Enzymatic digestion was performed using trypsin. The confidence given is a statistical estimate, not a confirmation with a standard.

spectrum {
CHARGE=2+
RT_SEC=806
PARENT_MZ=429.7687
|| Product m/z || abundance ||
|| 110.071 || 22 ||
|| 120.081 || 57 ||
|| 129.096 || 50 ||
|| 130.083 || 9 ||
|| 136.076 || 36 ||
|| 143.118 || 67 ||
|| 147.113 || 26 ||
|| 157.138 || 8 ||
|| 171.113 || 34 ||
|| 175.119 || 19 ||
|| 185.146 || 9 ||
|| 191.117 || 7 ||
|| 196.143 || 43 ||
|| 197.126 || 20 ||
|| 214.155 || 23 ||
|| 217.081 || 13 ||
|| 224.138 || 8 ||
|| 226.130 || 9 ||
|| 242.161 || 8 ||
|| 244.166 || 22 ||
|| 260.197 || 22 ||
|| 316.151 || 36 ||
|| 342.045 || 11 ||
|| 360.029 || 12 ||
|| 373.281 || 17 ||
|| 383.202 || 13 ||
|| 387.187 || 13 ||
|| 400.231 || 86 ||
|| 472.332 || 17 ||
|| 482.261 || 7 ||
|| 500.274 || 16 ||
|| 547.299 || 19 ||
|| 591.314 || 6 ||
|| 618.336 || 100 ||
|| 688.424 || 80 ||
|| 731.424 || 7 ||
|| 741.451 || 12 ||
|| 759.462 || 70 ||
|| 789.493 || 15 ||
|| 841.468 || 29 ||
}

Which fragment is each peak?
{"143.118": "a2+", "147.113": "y1+", "171.113": "b2+", "260.197": "y2+", "316.151": "internal-SEV", "373.281": "y3+", "387.187": "b4+", "688.424": "y6+", "741.451": "y7-H2O+", "759.462": "y7+"}

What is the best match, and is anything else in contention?
VASEVLIK [very strong]

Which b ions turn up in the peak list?
b2 and b4.

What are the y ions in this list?
y1, y2, y3, y6 and y7.